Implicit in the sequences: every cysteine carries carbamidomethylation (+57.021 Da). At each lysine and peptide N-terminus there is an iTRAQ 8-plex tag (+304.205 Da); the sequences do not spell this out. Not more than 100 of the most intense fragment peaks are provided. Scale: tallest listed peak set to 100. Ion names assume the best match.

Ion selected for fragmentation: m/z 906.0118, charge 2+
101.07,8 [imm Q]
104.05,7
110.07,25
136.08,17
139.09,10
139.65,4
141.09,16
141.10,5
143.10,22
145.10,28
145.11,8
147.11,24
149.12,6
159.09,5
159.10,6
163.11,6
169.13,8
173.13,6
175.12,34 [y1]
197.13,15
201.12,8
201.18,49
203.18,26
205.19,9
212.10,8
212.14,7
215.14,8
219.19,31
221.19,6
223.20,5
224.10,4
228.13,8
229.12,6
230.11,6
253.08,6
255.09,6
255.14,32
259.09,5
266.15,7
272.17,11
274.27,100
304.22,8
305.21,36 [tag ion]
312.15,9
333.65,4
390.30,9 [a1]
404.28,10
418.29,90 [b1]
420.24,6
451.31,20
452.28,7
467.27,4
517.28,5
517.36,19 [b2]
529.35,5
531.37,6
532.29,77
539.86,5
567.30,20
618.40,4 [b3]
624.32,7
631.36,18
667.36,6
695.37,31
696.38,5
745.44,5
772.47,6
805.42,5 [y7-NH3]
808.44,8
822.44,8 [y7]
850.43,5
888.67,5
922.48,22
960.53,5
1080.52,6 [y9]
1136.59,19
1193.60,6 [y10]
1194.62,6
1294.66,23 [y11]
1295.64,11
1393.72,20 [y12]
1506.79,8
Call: LVTLEEFLASTQR
P(correct): 0.99
Alternatives: none
Modified residues: only the fixed ones
Formula: C74[13C]7H135N20[15N]O25
Calculated mass: 1810.0143 Da
Explained intensity: 23%
Bonds covered: 6 of 12
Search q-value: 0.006
Order not shown by the fragments: F7-Q12

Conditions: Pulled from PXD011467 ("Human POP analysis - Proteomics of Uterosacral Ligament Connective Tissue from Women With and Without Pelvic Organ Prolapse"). The material is from Homo sapiens. Experimental condition: material: uterosacral ligament connective tissue. Protein cleavage by trypsin. The mass spectrometer used for acquisition was Q Exactive.